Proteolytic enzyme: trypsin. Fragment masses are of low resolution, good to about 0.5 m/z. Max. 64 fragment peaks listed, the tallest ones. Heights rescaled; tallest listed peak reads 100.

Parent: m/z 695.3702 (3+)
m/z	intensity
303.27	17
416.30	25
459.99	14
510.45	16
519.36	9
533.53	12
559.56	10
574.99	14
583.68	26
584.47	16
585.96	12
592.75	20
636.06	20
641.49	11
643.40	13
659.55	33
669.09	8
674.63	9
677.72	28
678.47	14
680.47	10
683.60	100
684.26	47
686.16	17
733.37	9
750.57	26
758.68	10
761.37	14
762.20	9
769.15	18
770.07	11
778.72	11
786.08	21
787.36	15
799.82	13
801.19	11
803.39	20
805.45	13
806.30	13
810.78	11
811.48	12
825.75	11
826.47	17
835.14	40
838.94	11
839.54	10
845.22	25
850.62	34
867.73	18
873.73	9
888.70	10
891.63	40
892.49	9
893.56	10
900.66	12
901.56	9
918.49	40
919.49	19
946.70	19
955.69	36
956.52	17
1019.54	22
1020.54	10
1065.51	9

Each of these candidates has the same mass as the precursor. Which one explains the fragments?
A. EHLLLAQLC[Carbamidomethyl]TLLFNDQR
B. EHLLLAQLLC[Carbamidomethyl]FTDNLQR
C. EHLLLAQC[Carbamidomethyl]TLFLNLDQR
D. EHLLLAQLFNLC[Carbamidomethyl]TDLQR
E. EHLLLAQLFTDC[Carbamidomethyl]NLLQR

E (EHLLLAQLFTDC[Carbamidomethyl]NLLQR).

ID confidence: 0.99
Peak annotations: y(2) = 303.27 | y(3) = 416.30 | y(5) = 643.40 | y(6) = 803.39 | y(7) = 918.49 | y(8) = 1019.54 | y(8)++ = 510.45 | b(7) = 805.45 | b(9) = 1065.51 | b(9)++ = 533.53 | b(11)++ = 641.49 | b(13)++ = 778.72 | b(14)++ = 835.14 | b(15)++ = 891.63 | b(16)++ = 955.69 | b(6)-H2O = 659.55 | b(8)++ or y(7)++ = 459.99 | y(9)++ or b(10)++ = 583.68 | y(7) M+1 = 919.49 | y(8) M+1 = 1020.54